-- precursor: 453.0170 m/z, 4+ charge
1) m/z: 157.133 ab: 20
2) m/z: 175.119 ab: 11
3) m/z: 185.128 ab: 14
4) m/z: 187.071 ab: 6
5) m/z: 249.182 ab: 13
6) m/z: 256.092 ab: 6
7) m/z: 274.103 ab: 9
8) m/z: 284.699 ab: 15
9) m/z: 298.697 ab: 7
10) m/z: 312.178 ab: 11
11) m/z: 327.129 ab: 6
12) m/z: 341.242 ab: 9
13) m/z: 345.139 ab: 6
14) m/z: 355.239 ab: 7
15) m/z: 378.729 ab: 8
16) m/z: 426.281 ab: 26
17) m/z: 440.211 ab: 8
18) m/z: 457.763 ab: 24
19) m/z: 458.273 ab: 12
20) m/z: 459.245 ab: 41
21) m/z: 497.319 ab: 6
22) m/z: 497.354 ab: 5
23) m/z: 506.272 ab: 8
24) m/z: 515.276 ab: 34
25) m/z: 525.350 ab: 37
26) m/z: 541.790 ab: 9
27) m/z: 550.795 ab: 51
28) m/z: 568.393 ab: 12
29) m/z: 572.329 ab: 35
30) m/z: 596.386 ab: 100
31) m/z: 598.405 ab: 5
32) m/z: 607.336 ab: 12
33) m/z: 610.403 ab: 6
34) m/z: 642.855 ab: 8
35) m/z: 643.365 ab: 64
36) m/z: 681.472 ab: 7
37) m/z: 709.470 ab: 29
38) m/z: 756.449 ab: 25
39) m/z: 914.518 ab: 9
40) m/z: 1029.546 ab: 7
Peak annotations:
175.119 y1
312.178 y2
459.245 y3
572.329 y4
643.365 y5
756.449 y6
378.729 y6++
914.518 y8
457.763 y8++
1029.546 y9
515.276 y9++
550.795 y10++
607.336 y11++
642.855 y12++
426.281 b4
525.350 b5
596.386 b6
298.697 b6++
709.470 b7
355.239 b7++
506.272 y9-H2O++
541.790 y10-H2O++
497.354 a5
568.393 a6
681.472 a7
157.133 int AL-CO
185.128 int AL
187.071 int AD
256.092 int DGT-H2O
274.103 int DGT
345.139 int ADGT
Ranked matches:
#1 GRVLVALADGTLAIFHR (prob. 90%)
Modifications: none; Theoretical neutral mass: 1808.0421 Da; Error: -1.8 ppm; Matched intensity: 89%; Backbone bonds with an ion: 12 of 16

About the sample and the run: This sample is of Homo sapiens origin. The enzyme used for digestion was trypsin. Fragmentation: HCD.